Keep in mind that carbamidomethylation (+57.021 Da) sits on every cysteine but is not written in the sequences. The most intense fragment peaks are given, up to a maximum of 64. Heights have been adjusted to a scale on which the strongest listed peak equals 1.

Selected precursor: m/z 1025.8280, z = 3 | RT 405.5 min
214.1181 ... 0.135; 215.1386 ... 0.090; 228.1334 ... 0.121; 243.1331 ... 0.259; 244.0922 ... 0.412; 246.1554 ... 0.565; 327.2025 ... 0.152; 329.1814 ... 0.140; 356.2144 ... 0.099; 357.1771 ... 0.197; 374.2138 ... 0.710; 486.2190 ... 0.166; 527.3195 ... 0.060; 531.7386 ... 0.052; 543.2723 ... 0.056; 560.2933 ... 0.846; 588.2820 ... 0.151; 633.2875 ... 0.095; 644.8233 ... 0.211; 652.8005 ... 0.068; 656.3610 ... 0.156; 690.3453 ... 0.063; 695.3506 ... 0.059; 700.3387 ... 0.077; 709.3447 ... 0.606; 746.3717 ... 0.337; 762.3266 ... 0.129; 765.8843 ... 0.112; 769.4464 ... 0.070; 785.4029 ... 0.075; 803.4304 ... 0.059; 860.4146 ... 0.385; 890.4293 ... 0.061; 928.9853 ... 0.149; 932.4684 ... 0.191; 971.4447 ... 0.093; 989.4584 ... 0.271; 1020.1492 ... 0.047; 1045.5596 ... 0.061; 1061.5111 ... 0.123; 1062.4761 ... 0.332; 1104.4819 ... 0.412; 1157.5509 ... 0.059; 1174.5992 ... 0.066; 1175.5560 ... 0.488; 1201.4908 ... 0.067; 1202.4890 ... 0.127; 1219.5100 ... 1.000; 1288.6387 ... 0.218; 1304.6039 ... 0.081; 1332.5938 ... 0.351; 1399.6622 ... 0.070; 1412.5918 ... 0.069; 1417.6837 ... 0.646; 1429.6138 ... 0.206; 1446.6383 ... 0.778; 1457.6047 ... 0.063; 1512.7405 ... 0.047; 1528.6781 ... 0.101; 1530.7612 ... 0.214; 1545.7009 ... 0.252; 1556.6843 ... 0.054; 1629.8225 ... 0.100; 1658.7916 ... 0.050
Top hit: DAGLEFEKGDILEIVNLDDENWWQAR
How sure: confident, 99%
Modifications: none
Elemental formula: C137H203N35O46
Mass error: +0.0 ppm
Matched intensity: 90%
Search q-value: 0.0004
Measured neutral mass: 3074.462 Da
Order not fixed by the main ion series: D1-G3, G9-D10, A25-R26
Annotation:
mz,ion
214.1181,internal VN
215.1386,internal LE-CO
228.1334,internal NL
243.1331,internal LE
244.0922,b3
246.1554,y2
327.2025,internal IVN
329.1814,a4
356.2144,internal ILE
357.1771,b4
374.2138,y3
486.2190,b5
531.7386,b10²⁺
560.2933,y4
588.2820,b11²⁺
633.2875,b6
644.8233,b12²⁺
700.3387,b13-H2O²⁺
709.3447,b13²⁺
746.3717,y5
762.3266,b7
765.8843,b14²⁺
860.4146,y6
890.4293,b8
928.9853,b17²⁺
971.4447,y7-H2O
989.4584,y7
1020.1492,parent-NH3³⁺
1062.4761,b10
1104.4819,y8
1157.5509,b11-H2O
1175.5560,b11
1201.4908,y9-H2O
1202.4890,y9-NH3
1219.5100,y9
1288.6387,b12
1332.5938,y10
1399.6622,b13-H2O
1417.6837,b13
1429.6138,y11-NH3
1446.6383,y11
1528.6781,y12-NH3
1530.7612,b14
1545.7009,y12
1629.8225,b15
1658.7916,y13

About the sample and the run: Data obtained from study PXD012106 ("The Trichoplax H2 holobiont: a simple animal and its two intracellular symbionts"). Taxonomy: Trichoplax sp. H2. Recorded for this sample: material: whole animals. Peptides were produced with trypsin as the protease. Which instrument and fragmentation? Q Exactive and HCD.